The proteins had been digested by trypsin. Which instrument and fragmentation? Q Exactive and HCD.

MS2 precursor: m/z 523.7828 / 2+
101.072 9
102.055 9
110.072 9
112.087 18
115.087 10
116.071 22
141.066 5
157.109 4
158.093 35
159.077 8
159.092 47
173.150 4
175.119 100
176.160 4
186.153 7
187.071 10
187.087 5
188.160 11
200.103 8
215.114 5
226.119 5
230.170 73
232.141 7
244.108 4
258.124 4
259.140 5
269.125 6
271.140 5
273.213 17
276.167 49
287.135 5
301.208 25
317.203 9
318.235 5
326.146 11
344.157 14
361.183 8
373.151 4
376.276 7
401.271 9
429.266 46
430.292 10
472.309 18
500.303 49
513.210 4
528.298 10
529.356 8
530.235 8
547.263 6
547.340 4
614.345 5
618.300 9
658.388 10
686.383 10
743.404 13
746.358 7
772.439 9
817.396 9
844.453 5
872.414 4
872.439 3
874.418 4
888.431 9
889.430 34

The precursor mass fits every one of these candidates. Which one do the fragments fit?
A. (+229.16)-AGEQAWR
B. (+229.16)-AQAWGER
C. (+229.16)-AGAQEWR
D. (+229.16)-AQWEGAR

Selected: B, (+229.16)-AQAWGER. For the b and y ions, the match counts are 4 for A, 11 for B, 6 for C and 6 for D.

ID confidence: firm, 99%
Explained peaks: y1 175.119 | y3 361.183 | y4 547.263 | y5 618.300 | y6 746.358 | b1 301.208 | b2 429.266 | b3 500.303 | b4 686.383 | b5 743.404 | b6 872.439 | y1-H2O 157.109 | y1-NH3 158.093 | y2-NH3 287.135 | y3-NH3 344.157 | y4-NH3 530.235 | a1 273.213 | a2 401.271 | a3 472.309 | a4 658.388 | a6 844.453 | internal-GE-CO 159.077 | internal-GE 187.071 | internal-QA 200.103 | internal-WG 244.108 | internal-AW 258.124 | internal-WGE 373.151 | imm Q 101.072 | imm E 102.055 | imm R-NH3 112.087 | imm W 159.092 | whole tag 230.170